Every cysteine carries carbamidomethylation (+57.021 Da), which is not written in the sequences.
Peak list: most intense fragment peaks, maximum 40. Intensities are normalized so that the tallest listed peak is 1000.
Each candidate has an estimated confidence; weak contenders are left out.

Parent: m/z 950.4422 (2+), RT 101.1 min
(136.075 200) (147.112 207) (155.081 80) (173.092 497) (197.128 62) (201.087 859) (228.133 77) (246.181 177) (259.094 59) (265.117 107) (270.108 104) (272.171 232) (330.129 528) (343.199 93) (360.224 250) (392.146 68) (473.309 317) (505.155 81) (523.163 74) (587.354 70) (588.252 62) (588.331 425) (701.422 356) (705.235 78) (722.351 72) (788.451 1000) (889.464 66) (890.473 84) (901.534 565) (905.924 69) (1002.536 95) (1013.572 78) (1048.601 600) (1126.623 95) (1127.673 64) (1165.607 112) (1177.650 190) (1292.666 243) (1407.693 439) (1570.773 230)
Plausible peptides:
  AEEYDDEFLSLDLNVK (prob. 99%)
PTMs: none; Molecular formula: C84H126N18O32; Calculated monoisotopic mass: 1898.8786 Da; Precursor error: -4.6 ppm; Protein match: Gamma-glutamyl phosphate reductase (proA, Q8X7N4); Protein's organism: Escherichia coli; Order not shown by the fragments: A1-E2
Annotation:
(136.075 200)[Y immonium] (147.112 207)[y1] (155.081 80)[none] (173.092 497)[a2] (197.128 62)[none] (201.087 859)[b2] (228.133 77)[int LN] (246.181 177)[y2] (259.094 59)[int EE] (265.117 107)[none] (270.108 104)[none] (272.171 232)[none] (330.129 528)[b3] (343.199 93)[y3-NH3] (360.224 250)[y3] (392.146 68)[int DEF] (473.309 317)[y4] (505.155 81)[none] (523.163 74)[int EYDD] (587.354 70)[none] (588.252 62)[none] (588.331 425)[y5] (701.422 356)[y6] (705.235 78)[b6-H2O] (722.351 72)[none] (788.451 1000)[y7] (889.464 66)[none] (890.473 84)[none] (901.534 565)[y8] (905.924 69)[y15-H2O 2+] (1002.536 95)[none] (1013.572 78)[none] (1048.601 600)[y9] (1126.623 95)[none] (1127.673 64)[none] (1165.607 112)[none] (1177.650 190)[y10] (1292.666 243)[y11] (1407.693 439)[y12] (1570.773 230)[y13]

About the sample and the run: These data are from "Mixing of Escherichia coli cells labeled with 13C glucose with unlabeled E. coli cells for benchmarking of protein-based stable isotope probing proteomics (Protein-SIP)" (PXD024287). The sample under study is from Escherichia coli. Sample conditions: strain: K-12; material: cell pellet; medium: M9 minimal medium with glucose. The sample was digested using trypsin. MS2 spectra: HCD, acquired on Q Exactive Plus.